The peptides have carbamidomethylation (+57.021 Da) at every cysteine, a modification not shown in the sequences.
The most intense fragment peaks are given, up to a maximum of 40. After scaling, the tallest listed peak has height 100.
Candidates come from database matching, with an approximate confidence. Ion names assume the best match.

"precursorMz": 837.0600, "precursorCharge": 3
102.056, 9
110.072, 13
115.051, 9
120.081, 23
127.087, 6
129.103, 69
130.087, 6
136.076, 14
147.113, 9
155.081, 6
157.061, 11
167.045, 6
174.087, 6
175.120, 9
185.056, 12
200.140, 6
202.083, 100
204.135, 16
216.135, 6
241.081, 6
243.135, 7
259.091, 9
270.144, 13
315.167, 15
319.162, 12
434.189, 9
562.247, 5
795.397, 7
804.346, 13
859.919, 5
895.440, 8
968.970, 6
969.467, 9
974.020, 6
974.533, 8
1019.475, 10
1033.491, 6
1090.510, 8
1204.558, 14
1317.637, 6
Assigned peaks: 147.113 y1 +K, 204.135 y2 +G, 319.162 y3 +D, 434.189 y4 +D, 562.247 y5 +Q, 804.346 y7 +NQ, 1019.475 y9 +SK, 1090.510 y10 +A, 1204.558 y11 +N, 1317.637 y12 +I, 795.397 y15++ +GSK, 859.919 y16++ +E, 895.440 y17++ +A, 968.970 y18++ +F, 1033.491 y19++ +E, 202.083 b2 +SN, 315.167 b3 +I, 129.103 y1-H2O, 130.087 y1-NH3, 185.056 b2-NH3, 174.087 a2, 216.135 internal SK, 241.081 internal EE-H2O, 243.135 internal IE, 259.091 internal EE, 102.056 imm(E), 120.081 imm(F), 969.467 y18++ isotope
Peptide: SNIEEFAEGSKINASKNQQDDGK
Conf.: 90%
Formula: C103H165N31O42
Error: -5.8 ppm
Source protein: Heterogeneous nuclear ribonucleoprotein D-like (HNRNPDL, O14979)
Position in protein: 127-149
Species: Homo sapiens

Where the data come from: The origin of the sample is Homo sapiens. Experimental condition: material: peripheral blood mononuclear cells; treatment: untreated control; extract: nuclear proteins; method: Q Exactive LC-MS/MS. Peptide fragmentation: HCD.